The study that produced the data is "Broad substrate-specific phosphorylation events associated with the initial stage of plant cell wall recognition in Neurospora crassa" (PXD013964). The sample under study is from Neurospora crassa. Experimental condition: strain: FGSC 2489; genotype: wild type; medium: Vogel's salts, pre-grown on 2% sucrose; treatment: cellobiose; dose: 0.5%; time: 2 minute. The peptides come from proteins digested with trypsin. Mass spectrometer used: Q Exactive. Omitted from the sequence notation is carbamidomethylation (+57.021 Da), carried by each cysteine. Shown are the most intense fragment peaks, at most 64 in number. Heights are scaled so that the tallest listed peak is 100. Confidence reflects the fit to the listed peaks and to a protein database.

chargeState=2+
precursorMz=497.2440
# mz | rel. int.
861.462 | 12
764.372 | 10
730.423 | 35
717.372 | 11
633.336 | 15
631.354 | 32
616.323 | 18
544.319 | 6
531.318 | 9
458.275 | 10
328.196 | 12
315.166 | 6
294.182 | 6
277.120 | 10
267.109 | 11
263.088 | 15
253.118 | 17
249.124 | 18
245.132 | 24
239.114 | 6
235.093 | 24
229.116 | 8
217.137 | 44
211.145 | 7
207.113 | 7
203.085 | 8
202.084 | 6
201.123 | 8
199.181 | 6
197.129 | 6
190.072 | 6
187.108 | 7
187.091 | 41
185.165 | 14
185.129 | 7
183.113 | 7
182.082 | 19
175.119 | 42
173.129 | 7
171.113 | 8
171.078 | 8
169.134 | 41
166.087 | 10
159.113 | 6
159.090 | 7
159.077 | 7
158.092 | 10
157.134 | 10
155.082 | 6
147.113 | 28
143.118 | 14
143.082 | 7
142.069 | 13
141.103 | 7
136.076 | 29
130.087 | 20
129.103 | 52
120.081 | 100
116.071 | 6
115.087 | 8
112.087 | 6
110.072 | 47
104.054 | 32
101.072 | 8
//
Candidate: FETPACIR
Match probability: 90%
PTMs: only the fixed ones
Formula: C43H68N12O13S
Mass error: -1.5 ppm
Explained intensity: 20%
Cleavages seen: 3 of 7
Protein's organism: Neurospora crassa
Peak assignments:
112.087,imm(R-NH3)
120.081,imm(F)
158.092,y1-NH3
175.119,y1
249.124,a2
277.120,b2
616.323,y5
717.372,y6